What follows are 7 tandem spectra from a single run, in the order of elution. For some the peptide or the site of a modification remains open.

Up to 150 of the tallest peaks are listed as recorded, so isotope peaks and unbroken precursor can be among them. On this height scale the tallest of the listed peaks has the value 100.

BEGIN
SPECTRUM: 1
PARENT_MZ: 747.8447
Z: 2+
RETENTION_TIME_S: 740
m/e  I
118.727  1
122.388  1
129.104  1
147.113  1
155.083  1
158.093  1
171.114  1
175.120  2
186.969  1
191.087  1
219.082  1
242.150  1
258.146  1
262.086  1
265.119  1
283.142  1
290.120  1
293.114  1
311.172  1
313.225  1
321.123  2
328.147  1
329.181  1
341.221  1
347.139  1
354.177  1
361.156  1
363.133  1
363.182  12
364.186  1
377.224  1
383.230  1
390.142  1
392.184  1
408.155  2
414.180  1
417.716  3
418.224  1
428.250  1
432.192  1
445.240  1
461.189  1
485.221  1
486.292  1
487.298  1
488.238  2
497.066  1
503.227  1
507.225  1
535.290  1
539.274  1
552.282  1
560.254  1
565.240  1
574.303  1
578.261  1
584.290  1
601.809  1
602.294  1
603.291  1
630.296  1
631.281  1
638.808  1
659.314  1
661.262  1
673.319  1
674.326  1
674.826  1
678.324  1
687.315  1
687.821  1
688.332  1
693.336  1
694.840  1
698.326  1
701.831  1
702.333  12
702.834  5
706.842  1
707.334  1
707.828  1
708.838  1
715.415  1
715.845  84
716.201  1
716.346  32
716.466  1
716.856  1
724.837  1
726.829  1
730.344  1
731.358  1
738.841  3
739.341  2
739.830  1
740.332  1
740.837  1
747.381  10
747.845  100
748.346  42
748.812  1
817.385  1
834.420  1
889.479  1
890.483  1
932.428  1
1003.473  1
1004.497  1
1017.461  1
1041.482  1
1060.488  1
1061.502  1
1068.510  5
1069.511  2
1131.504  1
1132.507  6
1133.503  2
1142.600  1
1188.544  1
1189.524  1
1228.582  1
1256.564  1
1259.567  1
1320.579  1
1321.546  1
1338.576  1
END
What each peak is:
175.120: y_1+
363.182: y_3+
565.240: y_5+
678.324: y_6+
834.420: y_7+
417.716: y_7++
638.808: y_13++
674.326: y_14++
219.082: b_2+
290.120: b_3+
347.139: b_4+
661.262: b_8+
1132.507: b_12+
1189.524: b_13+
1320.579: b_14+
158.093: y_1-NH3+
932.428: y_8-NH3+
1003.473: y_9-NH3+
1060.488: y_10-NH3+
1188.544: y_12-NH3+
630.296: y_13-NH3++
155.083: b_2-CH4SO+
283.142: b_4-CH4SO+
354.177: b_5-CH4SO+
1068.510: b_12-CH4SO+
1256.564: b_14-CH4SO+
191.087: a_2+
715.845: parent-CH4SO++
738.841: parent-H2O++
747.845: parent++
364.186: y_3+ 13C
674.826: y_14++ 13C
716.346: parent-CH4SO++ 13C
739.341: parent-H2O++ 13C
748.346: parent++ 13C
1069.511: b_12-CH4SO+ 13C
1133.503: b_12+ 13C
Peptide candidates: {"M[Oxidation]AAGAGADRISDGMR": "60%"}

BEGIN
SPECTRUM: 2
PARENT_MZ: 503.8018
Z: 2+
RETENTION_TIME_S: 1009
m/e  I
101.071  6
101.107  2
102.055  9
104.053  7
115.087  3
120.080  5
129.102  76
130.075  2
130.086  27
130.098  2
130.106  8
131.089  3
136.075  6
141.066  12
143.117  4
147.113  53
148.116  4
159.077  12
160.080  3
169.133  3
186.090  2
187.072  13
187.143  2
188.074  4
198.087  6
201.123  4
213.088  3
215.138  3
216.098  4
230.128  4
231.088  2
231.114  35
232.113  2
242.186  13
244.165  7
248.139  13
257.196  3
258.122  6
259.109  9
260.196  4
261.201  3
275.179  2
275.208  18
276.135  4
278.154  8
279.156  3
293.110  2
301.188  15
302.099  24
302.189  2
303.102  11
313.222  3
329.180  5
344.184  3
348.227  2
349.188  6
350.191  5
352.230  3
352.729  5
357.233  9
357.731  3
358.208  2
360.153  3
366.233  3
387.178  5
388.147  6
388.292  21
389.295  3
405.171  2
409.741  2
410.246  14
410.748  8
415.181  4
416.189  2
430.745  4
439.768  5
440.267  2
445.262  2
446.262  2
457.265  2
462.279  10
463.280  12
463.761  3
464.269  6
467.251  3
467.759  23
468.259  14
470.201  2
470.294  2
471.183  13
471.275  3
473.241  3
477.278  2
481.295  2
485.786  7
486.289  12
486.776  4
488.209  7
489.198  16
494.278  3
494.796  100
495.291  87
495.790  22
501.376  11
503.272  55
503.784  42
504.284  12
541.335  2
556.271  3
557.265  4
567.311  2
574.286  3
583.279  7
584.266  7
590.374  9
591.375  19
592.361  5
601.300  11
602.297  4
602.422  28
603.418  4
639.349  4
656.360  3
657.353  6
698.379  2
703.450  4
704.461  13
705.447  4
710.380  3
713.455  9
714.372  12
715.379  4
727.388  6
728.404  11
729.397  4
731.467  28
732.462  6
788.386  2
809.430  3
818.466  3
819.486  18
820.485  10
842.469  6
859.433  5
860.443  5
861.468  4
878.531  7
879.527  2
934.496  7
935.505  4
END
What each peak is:
147.113: y_1+
275.208: y_2+
388.292: y_3+
501.376: y_4+
602.422: y_5+
731.467: y_6+
366.233: y_6++
878.531: y_7+
439.768: y_7++
276.135: b_2+
430.745: b_7++
129.102: y_1-H2O+
130.086: y_1-NH3+
257.196: y_2-H2O+
713.455: y_6-H2O+
357.233: y_6-H2O++
258.122: b_2-H2O+
259.109: b_2-NH3+
388.147: b_3-NH3+
488.209: b_4-H2O+
489.198: b_4-NH3+
601.300: b_5-H2O+
842.469: b_7-H2O+
101.071: a_1+
248.139: a_2+
494.796: parent-H2O++
495.291: parent-NH3++
187.143: internal TI-CO
215.138: internal TI
242.186: internal LK
344.184: internal ETI
457.265: internal ETIL
101.107: imm. K
102.055: imm. E
120.080: imm. F
131.089: y_1-NH3+ 13C
148.116: y_1+ 13C
357.731: y_6-H2O++ 13C
389.295: y_3+ 13C
440.267: y_7++ 13C
495.790: parent-NH3++ 13C
879.527: y_7+ 13C
Peptide candidates: {"QFETILKK": "99%"}
Apparently also in the isolation window: ADDLKLAMK (2+), giving b_2+ 187.072, y_2+ 278.154, b_3+ 302.099, y_3+ 349.188, b_4+ 415.181, b_6+ 656.360, y_6+ 703.450

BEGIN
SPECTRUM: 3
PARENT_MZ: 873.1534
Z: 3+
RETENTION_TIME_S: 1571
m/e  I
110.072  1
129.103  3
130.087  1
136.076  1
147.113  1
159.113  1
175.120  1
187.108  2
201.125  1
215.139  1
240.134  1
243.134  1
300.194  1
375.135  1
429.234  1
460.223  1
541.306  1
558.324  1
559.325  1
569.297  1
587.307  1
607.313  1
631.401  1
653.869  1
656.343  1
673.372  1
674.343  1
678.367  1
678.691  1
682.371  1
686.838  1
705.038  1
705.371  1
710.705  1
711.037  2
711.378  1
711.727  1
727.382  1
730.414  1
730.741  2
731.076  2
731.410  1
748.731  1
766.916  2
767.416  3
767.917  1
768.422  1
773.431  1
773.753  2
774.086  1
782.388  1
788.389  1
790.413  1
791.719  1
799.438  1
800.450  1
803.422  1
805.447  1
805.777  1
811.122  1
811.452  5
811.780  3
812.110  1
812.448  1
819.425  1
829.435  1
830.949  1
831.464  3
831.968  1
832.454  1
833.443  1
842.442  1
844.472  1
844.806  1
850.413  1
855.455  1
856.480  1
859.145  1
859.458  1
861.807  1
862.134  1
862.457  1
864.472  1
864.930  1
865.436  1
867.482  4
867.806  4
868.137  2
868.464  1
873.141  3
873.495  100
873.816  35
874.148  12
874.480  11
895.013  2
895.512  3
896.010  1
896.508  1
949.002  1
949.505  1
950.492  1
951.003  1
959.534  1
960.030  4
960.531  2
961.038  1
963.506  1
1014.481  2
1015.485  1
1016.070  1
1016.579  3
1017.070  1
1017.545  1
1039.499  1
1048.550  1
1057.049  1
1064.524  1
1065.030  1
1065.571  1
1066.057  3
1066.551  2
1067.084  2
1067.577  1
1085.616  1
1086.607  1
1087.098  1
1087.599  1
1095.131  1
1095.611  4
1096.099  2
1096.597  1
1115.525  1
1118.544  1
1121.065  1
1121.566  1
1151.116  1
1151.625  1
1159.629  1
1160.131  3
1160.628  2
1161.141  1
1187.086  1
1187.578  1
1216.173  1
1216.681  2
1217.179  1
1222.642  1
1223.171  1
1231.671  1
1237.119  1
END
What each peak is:
175.120: y_1+
653.869: y_11++
766.916: y_13++
895.013: y_15++
959.534: y_16++
1016.070: y_17++
1159.629: y_20++
1216.173: y_21++
811.122: y_21+++
187.108: b_2+
300.194: b_3+
429.234: b_4+
587.307: b_6+
829.435: b_8+
1085.616: b_10+
850.413: y_7-NH3+
963.506: y_8-NH3+
1086.607: y_19-NH3++
1151.116: y_20-NH3++
569.297: b_6-H2O+
682.371: b_7-H2O+
159.113: a_2+
867.482: parent-NH3+++
136.076: imm. Y
767.416: y_13++ 13C
767.917: y_13++ 13C2
768.422: y_13++ 13C3
895.512: y_15++ 13C
896.010: y_15++ 13C2
896.508: y_15++ 13C3
1151.625: y_20-NH3++ 13C
Peptide candidates: {"SVLEGTLEKKPENVIIYATSNRR": "90%"}

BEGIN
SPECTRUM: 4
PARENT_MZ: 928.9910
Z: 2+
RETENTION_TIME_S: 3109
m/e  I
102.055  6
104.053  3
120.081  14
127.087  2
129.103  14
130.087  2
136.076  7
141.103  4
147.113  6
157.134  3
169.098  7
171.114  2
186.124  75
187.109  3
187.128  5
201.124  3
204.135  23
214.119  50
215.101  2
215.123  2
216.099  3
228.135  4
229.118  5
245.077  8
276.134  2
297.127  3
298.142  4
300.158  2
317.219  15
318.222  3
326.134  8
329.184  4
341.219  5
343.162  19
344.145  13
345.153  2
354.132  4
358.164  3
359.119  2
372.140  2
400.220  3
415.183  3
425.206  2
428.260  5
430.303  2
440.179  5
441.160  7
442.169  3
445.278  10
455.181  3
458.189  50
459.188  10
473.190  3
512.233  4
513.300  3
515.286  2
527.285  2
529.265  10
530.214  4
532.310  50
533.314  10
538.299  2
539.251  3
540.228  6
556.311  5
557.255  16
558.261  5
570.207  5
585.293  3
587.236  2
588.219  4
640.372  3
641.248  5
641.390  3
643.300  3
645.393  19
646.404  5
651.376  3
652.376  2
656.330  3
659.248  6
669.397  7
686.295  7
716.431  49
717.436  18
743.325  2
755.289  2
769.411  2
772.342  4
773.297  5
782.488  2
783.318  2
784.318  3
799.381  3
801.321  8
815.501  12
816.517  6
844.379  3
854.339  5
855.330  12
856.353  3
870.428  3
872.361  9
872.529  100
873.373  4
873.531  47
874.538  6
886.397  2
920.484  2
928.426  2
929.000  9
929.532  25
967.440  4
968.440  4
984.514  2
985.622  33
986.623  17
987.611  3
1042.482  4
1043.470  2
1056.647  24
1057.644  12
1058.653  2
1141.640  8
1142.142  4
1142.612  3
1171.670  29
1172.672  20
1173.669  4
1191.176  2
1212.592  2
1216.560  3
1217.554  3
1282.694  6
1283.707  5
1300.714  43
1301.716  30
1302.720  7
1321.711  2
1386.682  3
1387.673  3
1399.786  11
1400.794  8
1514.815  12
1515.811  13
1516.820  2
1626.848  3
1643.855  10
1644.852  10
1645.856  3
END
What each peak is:
147.113: y_1+
204.135: y_2+
317.219: y_3+
445.278: y_4+
532.310: y_5+
645.393: y_6+
716.431: y_7+
815.501: y_8+
872.529: y_9+
1056.647: y_11+
1171.670: y_12+
1300.714: y_13+
1399.786: y_14+
1514.815: y_15+
1643.855: y_16+
214.119: b_2+
343.162: b_3+
458.189: b_4+
557.255: b_5+
686.295: b_6+
801.321: b_7+
872.361: b_8+
1042.482: b_10+
129.103: y_1-H2O+
130.087: y_1-NH3+
187.109: y_2-NH3+
515.286: y_5-NH3+
1282.694: y_13-H2O+
326.134: b_3-NH3+
440.179: b_4-H2O+
441.160: b_4-NH3+
539.251: b_5-H2O+
540.228: b_5-NH3+
783.318: b_7-H2O+
967.440: b_9-H2O+
186.124: a_2+
529.265: a_5+
171.114: internal IG
201.124: internal IS
215.101: internal DV
216.099: internal SQ
228.135: internal GVA
229.118: internal VE
245.077: internal ED
300.158: internal DAI
329.184: internal ISQ
341.219: internal AIGV
344.145: internal VED
400.220: internal AISQ
415.183: internal VEDA
473.190: internal EDVE
102.055: imm. E
187.128: a_2+ 13C
215.123: b_2+ 13C
318.222: y_3+ 13C
459.188: b_4+ 13C
533.314: y_5+ 13C
558.261: b_5+ 13C
717.436: y_7+ 13C
873.531: y_9+ 13C
874.538: y_9+ 13C2
968.440: b_9-H2O+ 13C
1057.644: y_11+ 13C
1058.653: y_11+ 13C2
1172.672: y_12+ 13C
1173.669: y_12+ 13C2
1283.707: y_13-H2O+ 13C
1301.716: y_13+ 13C
1302.720: y_13+ 13C2
1400.794: y_14+ 13C
1515.811: y_15+ 13C
1516.820: y_15+ 13C2
1644.852: y_16+ 13C
1645.856: y_16+ 13C2
Peptide candidates: {"NVEDVEDAIGVAISQIGK": "99%"}

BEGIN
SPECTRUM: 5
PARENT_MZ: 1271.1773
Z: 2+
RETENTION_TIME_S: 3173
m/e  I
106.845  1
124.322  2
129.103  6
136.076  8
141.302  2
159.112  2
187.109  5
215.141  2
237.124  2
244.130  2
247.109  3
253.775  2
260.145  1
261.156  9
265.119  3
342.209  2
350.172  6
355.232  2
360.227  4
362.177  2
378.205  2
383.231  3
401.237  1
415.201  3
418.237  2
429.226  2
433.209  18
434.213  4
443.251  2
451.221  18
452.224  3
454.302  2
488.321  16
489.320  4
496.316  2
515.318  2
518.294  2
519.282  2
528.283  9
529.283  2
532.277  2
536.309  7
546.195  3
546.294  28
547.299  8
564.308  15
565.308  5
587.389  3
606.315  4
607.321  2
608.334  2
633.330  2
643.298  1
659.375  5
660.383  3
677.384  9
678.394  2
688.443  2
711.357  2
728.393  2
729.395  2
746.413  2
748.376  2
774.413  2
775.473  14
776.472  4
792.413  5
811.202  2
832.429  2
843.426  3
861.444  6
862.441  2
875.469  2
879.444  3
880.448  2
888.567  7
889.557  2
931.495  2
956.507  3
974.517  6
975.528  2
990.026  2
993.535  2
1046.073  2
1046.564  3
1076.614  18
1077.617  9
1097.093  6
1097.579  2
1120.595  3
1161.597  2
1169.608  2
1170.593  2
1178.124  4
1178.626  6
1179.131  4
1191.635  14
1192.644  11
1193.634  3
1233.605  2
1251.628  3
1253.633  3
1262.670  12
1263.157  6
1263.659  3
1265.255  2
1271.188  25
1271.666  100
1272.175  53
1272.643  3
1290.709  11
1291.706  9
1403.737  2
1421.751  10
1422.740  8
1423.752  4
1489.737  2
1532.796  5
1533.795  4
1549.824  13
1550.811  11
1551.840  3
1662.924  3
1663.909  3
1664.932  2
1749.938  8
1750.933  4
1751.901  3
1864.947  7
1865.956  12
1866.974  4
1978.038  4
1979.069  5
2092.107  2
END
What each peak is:
261.156: y_2+
360.227: y_3+
488.321: y_4+
587.389: y_5+
688.443: y_6+
775.473: y_7+
888.567: y_8+
1076.614: y_10+
1191.635: y_11+
1290.709: y_12+
1421.751: y_13+
1549.824: y_14+
1662.924: y_15+
1749.938: y_16+
875.469: y_16++
1864.947: y_17+
1978.038: y_18+
1046.073: y_19++
1178.124: y_21++
187.109: b_2+
350.172: b_3+
451.221: b_4+
564.308: b_5+
677.384: b_6+
792.413: b_7+
879.444: b_8+
1120.595: b_10+
1251.628: b_11+
129.103: y_1-H2O+
244.130: y_2-NH3+
1403.737: y_13-H2O+
1532.796: y_14-NH3+
1169.608: y_21-NH3++
433.209: b_4-H2O+
546.294: b_5-H2O+
659.375: b_6-H2O+
774.413: b_7-H2O+
861.444: b_8-H2O+
974.517: b_9-H2O+
1233.605: b_11-H2O+
159.112: a_2+
536.309: a_5+
1262.670: parent-NH3++
215.141: internal TL
237.124: internal YT-CO
247.109: internal YT-H2O
265.119: internal YT
378.205: internal YTL
443.251: internal TLID
136.076: imm. Y
434.213: b_4-H2O+ 13C
452.224: b_4+ 13C
489.320: y_4+ 13C
547.299: b_5-H2O+ 13C
565.308: b_5+ 13C
660.383: b_6-H2O+ 13C
776.472: y_7+ 13C
862.441: b_8-H2O+ 13C
880.448: b_8+ 13C
975.528: b_9-H2O+ 13C
1077.617: y_10+ 13C
1178.626: y_21++ 13C
1179.131: y_21++ 13C2
1192.644: y_11+ 13C
1291.706: y_12+ 13C
1533.795: y_14-NH3+ 13C
1750.933: y_16+ 13C
1865.956: y_17+ 13C
1866.974: y_17+ 13C2
Peptide candidates: {"SVYTLIDSIQMVDGMISTVKVNK": "99%"}

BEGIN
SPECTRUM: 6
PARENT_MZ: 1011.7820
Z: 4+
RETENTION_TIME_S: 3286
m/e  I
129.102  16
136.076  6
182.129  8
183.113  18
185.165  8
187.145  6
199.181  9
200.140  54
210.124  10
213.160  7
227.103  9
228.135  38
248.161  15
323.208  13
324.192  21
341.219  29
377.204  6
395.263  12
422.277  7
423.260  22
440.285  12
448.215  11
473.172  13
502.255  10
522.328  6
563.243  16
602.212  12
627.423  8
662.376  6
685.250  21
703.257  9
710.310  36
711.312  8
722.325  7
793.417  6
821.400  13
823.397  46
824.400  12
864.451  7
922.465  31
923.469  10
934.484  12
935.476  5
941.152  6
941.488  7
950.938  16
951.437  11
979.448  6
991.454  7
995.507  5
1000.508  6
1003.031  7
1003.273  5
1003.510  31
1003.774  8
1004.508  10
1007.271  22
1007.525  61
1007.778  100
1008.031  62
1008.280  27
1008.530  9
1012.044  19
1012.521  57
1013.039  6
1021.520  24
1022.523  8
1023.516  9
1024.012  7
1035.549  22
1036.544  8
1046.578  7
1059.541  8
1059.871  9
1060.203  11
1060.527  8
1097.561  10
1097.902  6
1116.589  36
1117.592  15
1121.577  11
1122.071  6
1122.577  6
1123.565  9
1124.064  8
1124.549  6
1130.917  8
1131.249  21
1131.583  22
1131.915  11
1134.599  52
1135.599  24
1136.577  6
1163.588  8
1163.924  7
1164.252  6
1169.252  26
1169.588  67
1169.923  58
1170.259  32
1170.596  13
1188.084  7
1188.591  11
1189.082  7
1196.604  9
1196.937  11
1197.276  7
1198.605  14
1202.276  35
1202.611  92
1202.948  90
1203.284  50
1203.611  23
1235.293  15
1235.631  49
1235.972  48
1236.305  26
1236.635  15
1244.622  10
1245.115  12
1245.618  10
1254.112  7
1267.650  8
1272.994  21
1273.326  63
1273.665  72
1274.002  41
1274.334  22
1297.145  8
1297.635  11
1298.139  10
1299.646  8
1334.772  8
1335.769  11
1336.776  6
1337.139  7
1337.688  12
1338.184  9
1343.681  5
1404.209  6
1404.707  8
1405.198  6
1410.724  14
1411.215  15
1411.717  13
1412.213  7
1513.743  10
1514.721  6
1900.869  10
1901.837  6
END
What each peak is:
248.161: y_2+
377.204: y_3+
662.376: y_6+
793.417: y_7+
864.451: y_8+
1121.577: y_10+
1513.743: y_13+
1023.516: y_18++
1123.565: y_20++
1188.084: y_21++
1244.622: y_22++
1410.724: y_25++
1059.541: y_28+++
1130.917: y_30+++
1169.252: y_31+++
1202.276: y_32+++
1235.293: y_33+++
1272.994: y_34+++
228.135: b_2+
341.219: b_3+
440.285: b_4+
129.102: y_1-H2O+
1235.631: y_22-H2O++
1299.646: y_23-H2O++
210.124: b_2-H2O+
323.208: b_3-H2O+
324.192: b_3-NH3+
422.277: b_4-H2O+
423.260: b_4-NH3+
522.328: b_5-NH3+
200.140: a_2+
1007.271: parent-H2O++++
1007.525: parent-NH3++++
136.076: imm. Y
1007.778: parent-NH3++++ 13C
1008.031: parent-NH3++++ 13C2
1008.280: parent-NH3++++ 13C3
1024.012: y_18++ 13C
1059.871: y_28+++ 13C
1060.203: y_28+++ 13C2
1122.577: y_10+ 13C
1124.064: y_20++ 13C
1131.249: y_30+++ 13C
1131.583: y_30+++ 13C2
1131.915: y_30+++ 13C3
1169.588: y_31+++ 13C
1169.923: y_31+++ 13C2
1170.259: y_31+++ 13C3
1188.591: y_21++ 13C
1202.611: y_32+++ 13C
1202.948: y_32+++ 13C2
1203.284: y_32+++ 13C3
1245.115: y_22++ 13C
1245.618: y_22++ 13C2
1273.326: y_34+++ 13C
1273.665: y_34+++ 13C2
1274.002: y_34+++ 13C3
1411.215: y_25++ 13C
1411.717: y_25++ 13C2
1412.213: y_25++ 13C3
Peptide candidates: {"QVLVVDTLDQIFGKLEAEGYAKIYNDEKAMATIETK": "98%"}
Apparently also in the isolation window: HPAGLMDVLSIPEMDETYLVLFDESGR (3+), giving y_4+ 448.215, y_5+ 563.243, y_6+ 710.310, b_8+ 821.400, y_7+ 823.397, y_8+ 922.465, b_9+ 934.484, b_10+ 1021.520, y_9+ 1035.549, b_11+ 1134.599, y_16+ 1900.869

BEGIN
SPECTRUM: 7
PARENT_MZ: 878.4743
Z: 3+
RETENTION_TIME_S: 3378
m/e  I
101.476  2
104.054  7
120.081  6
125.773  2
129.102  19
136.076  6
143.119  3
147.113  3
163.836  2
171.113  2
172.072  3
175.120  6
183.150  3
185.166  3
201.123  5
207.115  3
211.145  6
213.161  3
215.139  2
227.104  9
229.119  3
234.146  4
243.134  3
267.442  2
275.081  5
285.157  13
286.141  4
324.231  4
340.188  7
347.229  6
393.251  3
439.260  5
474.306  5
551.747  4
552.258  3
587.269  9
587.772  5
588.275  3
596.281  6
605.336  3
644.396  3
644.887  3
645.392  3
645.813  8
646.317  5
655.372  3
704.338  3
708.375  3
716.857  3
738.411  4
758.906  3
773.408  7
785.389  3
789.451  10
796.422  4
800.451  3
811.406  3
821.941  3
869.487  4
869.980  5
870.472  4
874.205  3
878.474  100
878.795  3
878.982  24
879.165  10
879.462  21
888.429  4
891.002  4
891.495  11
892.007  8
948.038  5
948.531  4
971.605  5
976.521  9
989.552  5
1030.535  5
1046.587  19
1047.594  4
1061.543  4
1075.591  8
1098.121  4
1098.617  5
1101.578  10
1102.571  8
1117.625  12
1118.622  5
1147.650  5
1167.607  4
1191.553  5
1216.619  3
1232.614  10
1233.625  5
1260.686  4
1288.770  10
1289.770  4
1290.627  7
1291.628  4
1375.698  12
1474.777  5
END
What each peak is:
147.113: y_1+
234.146: y_2+
347.229: y_3+
789.451: y_8+
989.552: y_10+
1046.587: y_11+
1117.625: y_12+
888.429: b_8+
1191.553: b_11+
1290.627: b_12+
129.102: y_1-H2O+
215.139: y_4-NH3++
878.474: parent+++
104.054: imm. M
1047.594: y_11+ 13C
1118.622: y_12+ 13C
1291.628: b_12+ 13C
Peptide candidates: {"MGISEEQIMTAVLIAGSLSNAAVLSK": "90%"}

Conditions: The study's record names Nitratidesulfovibrio vulgaris str. Hildenborough and Methanococcus maripaludis S2. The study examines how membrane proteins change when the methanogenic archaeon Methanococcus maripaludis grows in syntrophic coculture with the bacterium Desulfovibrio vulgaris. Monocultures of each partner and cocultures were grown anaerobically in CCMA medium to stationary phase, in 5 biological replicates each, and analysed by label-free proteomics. The sample: treatment: monoculture; material: whole cells; medium: CCMA medium, anaerobic, 37 °C; time: stationary phase. Digestion of the proteins employed trypsin. Setup: Orbitrap Exploris 480, HCD.